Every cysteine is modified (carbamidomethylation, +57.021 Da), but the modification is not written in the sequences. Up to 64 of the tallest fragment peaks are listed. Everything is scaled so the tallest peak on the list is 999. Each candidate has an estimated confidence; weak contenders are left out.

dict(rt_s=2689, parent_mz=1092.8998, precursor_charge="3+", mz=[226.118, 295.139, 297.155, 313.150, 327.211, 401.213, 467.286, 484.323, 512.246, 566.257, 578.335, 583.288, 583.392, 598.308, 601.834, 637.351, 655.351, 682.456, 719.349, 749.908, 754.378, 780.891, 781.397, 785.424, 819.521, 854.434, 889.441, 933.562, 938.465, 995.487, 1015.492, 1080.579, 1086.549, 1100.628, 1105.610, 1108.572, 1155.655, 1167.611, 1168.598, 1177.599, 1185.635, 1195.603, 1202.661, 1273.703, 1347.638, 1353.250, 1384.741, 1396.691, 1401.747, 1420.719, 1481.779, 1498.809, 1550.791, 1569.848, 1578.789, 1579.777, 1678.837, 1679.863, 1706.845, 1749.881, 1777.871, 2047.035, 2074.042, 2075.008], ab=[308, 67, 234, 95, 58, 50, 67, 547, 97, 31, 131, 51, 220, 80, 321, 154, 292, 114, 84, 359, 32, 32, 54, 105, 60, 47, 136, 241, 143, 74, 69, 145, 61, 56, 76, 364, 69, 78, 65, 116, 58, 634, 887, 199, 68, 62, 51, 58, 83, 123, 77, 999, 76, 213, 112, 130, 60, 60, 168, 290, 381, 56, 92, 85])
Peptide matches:
1. RVASGPSPGEGISPQSAQAPQAPGDNHVVPVLR at M+1 [high]
Modified residues: none | Calculated mass: 3274.6807 Da | Explained intensity: 90% | Protein: Major vault protein (MVP, Q14764) | Protein positions: 861-893 | Organism: Homo sapiens
Peak labels: int(PQ) at 226.118, int(SPQ-H2O) at 295.139, int(QAP) at 297.155, int(SPQ) at 313.150, b3 at 327.211, y8++ at 467.286, y4 at 484.323, int(PQSAQ) at 512.246, int(PQAPGD) at 566.257, y5 at 583.392, b13++ at 598.308, y11++ at 601.834, y12++ at 637.351, b7 at 655.351, y6 at 682.456, y14++ at 749.908, b16++ at 754.378, b17-H2O++ at 780.891, b17-H2O++ isotope at 781.397, y15++ at 785.424, y7 at 819.521, b19++ at 889.441, y8 at 933.562, b10 at 938.465, b11 at 995.487, a12 at 1080.579, precursor-H2O+++ at 1086.549, y10 at 1105.610, b12 at 1108.572, a13 at 1167.611, b13-H2O at 1177.599, y11-NH3 at 1185.635, b13 at 1195.603, y11 at 1202.661, y12 at 1273.703, y13-NH3 at 1384.741, b29++ at 1396.691, y13 at 1401.747, b15 at 1420.719, y14-NH3 at 1481.779, y14 at 1498.809, a17 at 1550.791, y15 at 1569.848, b17 at 1578.789, a18 at 1678.837, b18 at 1706.845, a19 at 1749.881, b19 at 1777.871, b22 at 2074.042

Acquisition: Organism: Homo sapiens. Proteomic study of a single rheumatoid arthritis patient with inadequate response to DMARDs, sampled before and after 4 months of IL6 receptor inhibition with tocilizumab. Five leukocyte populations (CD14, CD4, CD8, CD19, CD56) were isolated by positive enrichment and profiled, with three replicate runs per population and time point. Sample conditions: clinical group: rheumatoid arthritis; material: CD14+ monocytes; method: LC-MS/MS Q Exactive. Peptides were generated by digestion with trypsin. Acquired with HCD fragmentation.